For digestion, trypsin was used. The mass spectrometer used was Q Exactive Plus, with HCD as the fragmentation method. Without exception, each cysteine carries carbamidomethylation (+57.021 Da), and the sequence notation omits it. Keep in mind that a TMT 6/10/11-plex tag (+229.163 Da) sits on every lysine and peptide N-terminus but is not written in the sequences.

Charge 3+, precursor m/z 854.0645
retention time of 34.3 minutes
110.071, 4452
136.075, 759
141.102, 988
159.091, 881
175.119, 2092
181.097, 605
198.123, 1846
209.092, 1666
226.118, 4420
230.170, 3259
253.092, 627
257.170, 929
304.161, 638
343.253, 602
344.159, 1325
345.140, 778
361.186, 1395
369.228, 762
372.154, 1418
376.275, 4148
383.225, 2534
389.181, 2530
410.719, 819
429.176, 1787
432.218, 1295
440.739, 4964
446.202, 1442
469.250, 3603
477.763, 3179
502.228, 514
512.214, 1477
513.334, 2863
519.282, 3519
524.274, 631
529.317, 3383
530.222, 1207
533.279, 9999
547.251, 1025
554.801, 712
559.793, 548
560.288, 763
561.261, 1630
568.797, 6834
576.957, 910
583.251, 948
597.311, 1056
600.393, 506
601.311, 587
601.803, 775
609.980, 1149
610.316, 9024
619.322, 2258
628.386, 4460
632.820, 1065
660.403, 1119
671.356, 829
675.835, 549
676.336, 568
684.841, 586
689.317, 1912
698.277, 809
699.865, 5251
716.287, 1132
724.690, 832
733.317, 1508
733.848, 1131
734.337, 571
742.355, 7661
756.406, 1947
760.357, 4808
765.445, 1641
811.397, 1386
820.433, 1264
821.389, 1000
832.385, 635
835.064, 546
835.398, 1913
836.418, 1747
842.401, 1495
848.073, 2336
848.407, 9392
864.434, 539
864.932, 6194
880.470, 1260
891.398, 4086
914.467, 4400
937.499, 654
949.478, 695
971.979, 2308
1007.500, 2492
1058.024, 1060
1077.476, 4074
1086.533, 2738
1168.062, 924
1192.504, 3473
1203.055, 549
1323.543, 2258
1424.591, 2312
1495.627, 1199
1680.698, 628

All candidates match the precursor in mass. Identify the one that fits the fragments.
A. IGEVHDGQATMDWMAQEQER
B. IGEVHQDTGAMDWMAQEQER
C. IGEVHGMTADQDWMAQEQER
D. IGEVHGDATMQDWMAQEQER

A, IGEVHDGQATMDWMAQEQER.

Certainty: very high, 99%
Assigned peaks: Imm-H (110.071); Imm-W (159.091); y1 (175.119); cleaved tag (230.170); internal-HD (253.092); y2 (304.161); b1 (343.253); b5++ (383.225); y3 (432.218); b6++ (440.739); y7++ (446.202); b7++ (469.250); b8-H2O++ (524.274); b3 (529.317); b8++ (533.279); b9-H2O++ (559.793); b9-NH3++ (560.288); y4 (561.261); b9++ (568.797); a4 (600.393); b10-H2O++ (610.316); b10++ (619.322); b4 (628.386); b11-H2O++ (675.835); b11-H2O++ M+1 (676.336); b11++ (684.841); y5 (689.317); b12-NH3++ (733.848); b12++ (742.355); y6 (760.357); b5 (765.445); b13++ (835.398); b6 (880.470); y7 (891.398); b7 (937.499); y8 (1077.476); y9 (1192.504); y10 (1323.543); y11 (1424.591); y12 (1495.627); y14 (1680.698)